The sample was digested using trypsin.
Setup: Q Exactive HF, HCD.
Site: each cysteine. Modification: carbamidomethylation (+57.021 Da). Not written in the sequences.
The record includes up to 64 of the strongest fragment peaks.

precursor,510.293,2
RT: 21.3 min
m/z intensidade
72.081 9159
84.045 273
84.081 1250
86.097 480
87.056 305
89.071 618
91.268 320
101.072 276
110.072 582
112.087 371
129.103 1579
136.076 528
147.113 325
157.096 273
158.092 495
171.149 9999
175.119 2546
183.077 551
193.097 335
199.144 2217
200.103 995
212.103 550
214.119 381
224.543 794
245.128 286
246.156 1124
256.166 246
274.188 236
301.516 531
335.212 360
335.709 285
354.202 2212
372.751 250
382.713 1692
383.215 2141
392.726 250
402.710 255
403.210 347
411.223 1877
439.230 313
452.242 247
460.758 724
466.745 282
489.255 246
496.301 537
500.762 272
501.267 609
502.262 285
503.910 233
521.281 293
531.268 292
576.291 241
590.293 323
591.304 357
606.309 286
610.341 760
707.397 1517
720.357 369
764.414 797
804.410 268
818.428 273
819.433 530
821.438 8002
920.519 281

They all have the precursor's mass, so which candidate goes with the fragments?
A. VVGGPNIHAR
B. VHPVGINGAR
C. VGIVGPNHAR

Answer A: VVGGPNIHAR. Number of matched b and y ions: 14 for A, 4 for B and 6 for C.

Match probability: 99%
Fragment annotation: 171.149 is a2, 72.081 is imm(V), 821.438 is y8, 175.119 is y1, 199.144 is b2, 354.202 is y6^2, 383.215 is y3, 411.223 is y8^2, 382.713 is y7^2, 129.103 is VG-28 internal, 707.397 is y6, 246.156 is y2, 764.414 is y7, 610.341 is y5, 460.758 is y9^2, 110.072 is imm(H), 212.103 is PN internal, 496.301 is y4, 158.092 is y1-17, 86.097 is imm(L/I), 214.119 is VGG internal, 112.087 is imm(R-17), 87.056 is imm(N), 157.096 is VG internal, 804.410 is y8-17, 402.710 is y8-17^2, 452.242 is y9-17^2, 256.166 is b3